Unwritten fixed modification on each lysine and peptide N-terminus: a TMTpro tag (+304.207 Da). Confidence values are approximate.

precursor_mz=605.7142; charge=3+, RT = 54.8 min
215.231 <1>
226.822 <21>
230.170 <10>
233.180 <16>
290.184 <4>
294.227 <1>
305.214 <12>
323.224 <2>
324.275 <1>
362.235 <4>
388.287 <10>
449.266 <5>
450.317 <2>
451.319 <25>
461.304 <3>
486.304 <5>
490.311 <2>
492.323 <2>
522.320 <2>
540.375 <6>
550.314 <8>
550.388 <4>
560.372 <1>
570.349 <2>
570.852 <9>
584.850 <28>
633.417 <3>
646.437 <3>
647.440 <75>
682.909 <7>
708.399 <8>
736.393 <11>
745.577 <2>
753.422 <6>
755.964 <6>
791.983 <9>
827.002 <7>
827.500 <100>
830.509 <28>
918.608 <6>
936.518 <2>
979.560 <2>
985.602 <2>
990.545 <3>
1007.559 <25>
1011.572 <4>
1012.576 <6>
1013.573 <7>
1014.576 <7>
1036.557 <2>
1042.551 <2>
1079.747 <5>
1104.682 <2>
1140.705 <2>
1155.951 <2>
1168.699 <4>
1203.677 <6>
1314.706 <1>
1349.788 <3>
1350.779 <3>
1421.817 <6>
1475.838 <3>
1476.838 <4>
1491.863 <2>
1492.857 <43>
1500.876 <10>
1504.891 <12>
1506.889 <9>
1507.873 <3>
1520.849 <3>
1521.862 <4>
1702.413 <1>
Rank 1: GSTWKPVK
Confidence: 99%
Chemical formula: C66[13C]21H142N14[15N]6O20
Intensity explained: 32%
Cleavages seen: 7 of 7
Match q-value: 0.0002
Taxon: Bdellovibrio bacteriovorus
Order not fixed by the main ion series: none
Peak assignments:
mz,ion
451.319,y_1 +K
550.388,y_2 +V
647.440,y_3 +P
1079.747,y_4 +K
540.375,y_4++
633.417,y_5++ +W
362.235,b_1 +G
449.266,b_2 +S
550.314,b_3 +T
736.393,b_4 +W
1168.699,b_5 +K
584.850,b_5++
682.909,b_7++ +PV
522.320,a_3
708.399,a_4
1140.705,a_5
305.214,whole tag

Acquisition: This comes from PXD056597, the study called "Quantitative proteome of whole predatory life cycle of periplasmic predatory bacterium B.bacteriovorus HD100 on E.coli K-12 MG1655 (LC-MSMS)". This sample is of Bdellovibrio bacteriovorus HD100 origin. Recorded for this sample: strain: HD100 and K-12 MG1655; material: cell pellet; genotype: wild type; medium: Ca/HEPES buffer. Proteolytic enzyme: trypsin. Measured on Orbitrap Fusion Lumos.